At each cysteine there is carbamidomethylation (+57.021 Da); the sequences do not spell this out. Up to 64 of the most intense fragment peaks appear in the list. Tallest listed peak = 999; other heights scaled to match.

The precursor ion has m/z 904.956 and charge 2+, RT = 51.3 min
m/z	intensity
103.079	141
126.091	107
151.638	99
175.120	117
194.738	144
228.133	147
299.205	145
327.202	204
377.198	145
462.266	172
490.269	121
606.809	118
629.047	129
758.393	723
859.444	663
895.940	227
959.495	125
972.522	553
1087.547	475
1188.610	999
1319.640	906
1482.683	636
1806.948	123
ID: (ac)-KGVYMTDITPQGVAMR
How sure: 70%
Close rivals: K(ac)GVYMTDITPQGVAMR (prob. 20%)
Positional isomers that this scan does not fully resolve.
Fragment matches under the best match: 175.12: y1, 377.20: y3, 758.39: y7, 859.44: y8, 972.52: y9, 1087.55: y10, 1188.61: y11, 1319.64: y12, 1482.68: y13, 228.13: b2, 327.20: b3, 490.27: b4, 299.21: a3, 462.27: a4, 895.94: p-H2O^2+

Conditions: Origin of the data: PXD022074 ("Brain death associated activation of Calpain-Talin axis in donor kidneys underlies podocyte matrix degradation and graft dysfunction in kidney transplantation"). Sample organism: Homo sapiens. Recorded for this sample: run type: fraction series; material: kidney cortex biopsy, pooled; fraction: gel slice 11. Cleaved with trypsin. MS used: Q Exactive HF.